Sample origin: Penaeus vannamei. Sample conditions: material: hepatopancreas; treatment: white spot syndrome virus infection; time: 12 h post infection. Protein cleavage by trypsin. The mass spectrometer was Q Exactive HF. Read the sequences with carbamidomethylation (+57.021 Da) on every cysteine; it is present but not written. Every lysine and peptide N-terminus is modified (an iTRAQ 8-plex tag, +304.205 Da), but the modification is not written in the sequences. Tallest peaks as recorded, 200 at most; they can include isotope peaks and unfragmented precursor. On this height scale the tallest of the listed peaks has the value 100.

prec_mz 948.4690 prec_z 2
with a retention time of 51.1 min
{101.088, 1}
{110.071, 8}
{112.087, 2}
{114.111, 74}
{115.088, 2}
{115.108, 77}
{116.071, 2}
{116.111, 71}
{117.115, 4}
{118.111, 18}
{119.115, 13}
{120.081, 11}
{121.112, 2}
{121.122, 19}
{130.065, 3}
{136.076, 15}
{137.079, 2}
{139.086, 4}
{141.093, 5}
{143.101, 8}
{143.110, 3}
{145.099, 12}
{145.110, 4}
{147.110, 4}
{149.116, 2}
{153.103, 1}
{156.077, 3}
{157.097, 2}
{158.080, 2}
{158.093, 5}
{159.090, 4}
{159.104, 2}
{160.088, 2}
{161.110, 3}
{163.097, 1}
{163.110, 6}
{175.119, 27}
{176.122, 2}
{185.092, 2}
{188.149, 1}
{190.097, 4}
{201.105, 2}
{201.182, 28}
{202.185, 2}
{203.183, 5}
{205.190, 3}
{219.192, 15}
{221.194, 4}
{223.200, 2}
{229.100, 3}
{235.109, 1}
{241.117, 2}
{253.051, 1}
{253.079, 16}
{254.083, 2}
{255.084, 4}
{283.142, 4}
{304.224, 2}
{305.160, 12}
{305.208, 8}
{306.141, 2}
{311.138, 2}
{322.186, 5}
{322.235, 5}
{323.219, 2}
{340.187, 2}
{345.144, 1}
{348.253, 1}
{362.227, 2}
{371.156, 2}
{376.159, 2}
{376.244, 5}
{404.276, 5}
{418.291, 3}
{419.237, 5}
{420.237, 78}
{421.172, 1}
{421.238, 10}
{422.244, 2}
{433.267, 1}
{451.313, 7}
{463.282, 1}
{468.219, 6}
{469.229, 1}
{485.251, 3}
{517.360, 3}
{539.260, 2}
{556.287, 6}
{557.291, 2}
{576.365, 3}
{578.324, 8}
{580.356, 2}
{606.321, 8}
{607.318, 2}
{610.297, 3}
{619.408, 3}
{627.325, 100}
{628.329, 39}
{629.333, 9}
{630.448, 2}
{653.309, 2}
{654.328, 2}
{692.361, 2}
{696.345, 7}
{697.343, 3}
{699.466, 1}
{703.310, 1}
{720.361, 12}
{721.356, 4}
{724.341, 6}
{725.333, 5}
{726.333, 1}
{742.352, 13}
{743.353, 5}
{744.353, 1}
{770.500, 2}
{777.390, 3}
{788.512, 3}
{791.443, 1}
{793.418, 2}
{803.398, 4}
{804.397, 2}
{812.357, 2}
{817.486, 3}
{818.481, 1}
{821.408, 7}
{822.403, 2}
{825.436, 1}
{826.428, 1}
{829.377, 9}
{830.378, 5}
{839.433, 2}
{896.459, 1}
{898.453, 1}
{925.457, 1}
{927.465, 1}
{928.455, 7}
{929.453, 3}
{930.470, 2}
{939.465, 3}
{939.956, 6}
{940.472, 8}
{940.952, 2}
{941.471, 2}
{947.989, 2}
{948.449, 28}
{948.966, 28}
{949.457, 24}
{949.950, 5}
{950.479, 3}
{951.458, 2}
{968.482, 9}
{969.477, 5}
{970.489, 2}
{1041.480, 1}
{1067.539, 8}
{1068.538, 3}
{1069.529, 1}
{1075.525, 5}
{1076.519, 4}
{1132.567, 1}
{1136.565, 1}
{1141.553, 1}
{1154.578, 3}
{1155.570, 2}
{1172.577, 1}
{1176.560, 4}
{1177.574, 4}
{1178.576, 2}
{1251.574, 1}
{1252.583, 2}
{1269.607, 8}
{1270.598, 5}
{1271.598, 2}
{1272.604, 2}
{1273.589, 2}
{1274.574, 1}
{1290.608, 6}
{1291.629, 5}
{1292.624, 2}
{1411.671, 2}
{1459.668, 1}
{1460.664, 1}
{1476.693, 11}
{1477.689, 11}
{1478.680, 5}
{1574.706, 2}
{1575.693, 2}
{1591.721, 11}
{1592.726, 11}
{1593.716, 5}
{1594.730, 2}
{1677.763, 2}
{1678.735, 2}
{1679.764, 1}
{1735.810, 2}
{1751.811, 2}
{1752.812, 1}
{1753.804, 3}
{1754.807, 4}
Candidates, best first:
  DWNTFVSN[Deamidated]AAYFR, confident, 99%
Modifications: deamidation on N8 | Chemical formula: C81[13C]7H122N21[15N]O25 | Calculated mass: 1894.9157 Da | Precursor error: +4.1 ppm | Bond coverage: 12 of 12 | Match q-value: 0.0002 | Observed mass: 1894.923 Da | Order taken from the database: none
Ion assignments:
- immonium R-NH3, 112.087
- tag reporter, 114.111
- tag reporter, 115.108
- tag reporter, 116.111
- tag reporter, 117.115
- tag reporter, 118.111
- tag reporter, 119.115
- tag reporter, 121.112
- tag reporter, 121.122
- immonium Y, 136.076
- immonium Y+i, 137.079
- y1-NH3, 158.093
- immonium W, 159.090
- y1, 175.119
- y1+i, 176.122
- internal AY, 235.109
- internal YF-CO, 283.142
- y2-NH3, 305.160
- internal YF, 311.138
- y2, 322.186
- b1, 420.237
- internal N[Deamidated]AAY, 421.172
- b1+i, 421.238
- b1+2i, 422.244
- y3-NH3, 468.219
- y3, 485.251
- y4-NH3, 539.260
- y4, 556.287
- y4+i, 557.291
- a2, 578.324
- b2, 606.321
- y5-NH3, 610.297
- y5, 627.325
- y5+i, 628.329
- y5+2i, 629.333
- a3, 692.361
- b3, 720.361
- y6-NH3, 725.333
- y6-NH3+i, 726.333
- y6, 742.352
- y6+i, 743.353
- y6+2i, 744.353
- a4, 793.418
- b4-H2O, 803.398
- b4-H2O+i, 804.397
- y7-NH3, 812.357
- b4, 821.408
- y7, 829.377
- y7+i, 830.378
- y8, 928.455
- y8+i, 929.453
- precursor-H2O^2, 939.465
- precursor-NH3^2, 939.956
- b5-H2O, 950.479
- b5-NH3, 951.458
- b5, 968.482
- b5+i, 969.477
- b5+2i, 970.489
- b6, 1067.539
- b6+i, 1068.538
- y9, 1075.525
- y9+i, 1076.519
- b7-H2O, 1136.565
- b7, 1154.578
- y10, 1176.560
- b8-NH3, 1252.583
- b8, 1269.607
- y11-NH3, 1273.589
- y11, 1290.608
- b10, 1411.671
- y12-NH3, 1459.668
- y12-NH3+i, 1460.664
- y12, 1476.693
- y12+i, 1477.689
- y12+2i, 1478.680